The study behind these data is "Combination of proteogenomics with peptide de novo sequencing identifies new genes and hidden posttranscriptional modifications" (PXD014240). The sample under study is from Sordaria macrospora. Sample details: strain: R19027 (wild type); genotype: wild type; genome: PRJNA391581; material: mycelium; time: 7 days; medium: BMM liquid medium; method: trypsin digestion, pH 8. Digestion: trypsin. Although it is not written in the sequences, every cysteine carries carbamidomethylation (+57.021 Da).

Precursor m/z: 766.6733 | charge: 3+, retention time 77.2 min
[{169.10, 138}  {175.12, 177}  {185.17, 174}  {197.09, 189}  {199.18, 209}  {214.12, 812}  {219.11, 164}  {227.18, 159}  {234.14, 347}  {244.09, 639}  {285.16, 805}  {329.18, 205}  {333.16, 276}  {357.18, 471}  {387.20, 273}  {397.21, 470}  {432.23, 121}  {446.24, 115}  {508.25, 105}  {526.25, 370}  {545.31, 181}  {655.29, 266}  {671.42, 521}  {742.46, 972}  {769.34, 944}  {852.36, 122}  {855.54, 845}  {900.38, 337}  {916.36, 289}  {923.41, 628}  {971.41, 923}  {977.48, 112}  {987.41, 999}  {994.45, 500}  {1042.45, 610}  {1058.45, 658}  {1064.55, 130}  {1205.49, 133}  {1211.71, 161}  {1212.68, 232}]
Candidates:
* VNAFLTDM(+15.99)SNFAAMNEEYSK [65%]
* VNAFLTDMSNFAAM(+15.99)NEEYSK [30%]
Measured neutral mass: 2296.998 Da
Ions assigned (first sequence): b2-17 = 197.09, b2 = 214.12, internal-AF = 219.11, y2 = 234.14, internal-NE = 244.09, b3 = 285.16, internal-NAF = 333.16, y3 = 397.21, b4 = 432.23, internal-NAFL = 446.24, y4-18 = 508.25, y4 = 526.25, b5 = 545.31, y5 = 655.29, y6 = 769.34, y7 = 900.38, y8 = 971.41, y9 = 1042.45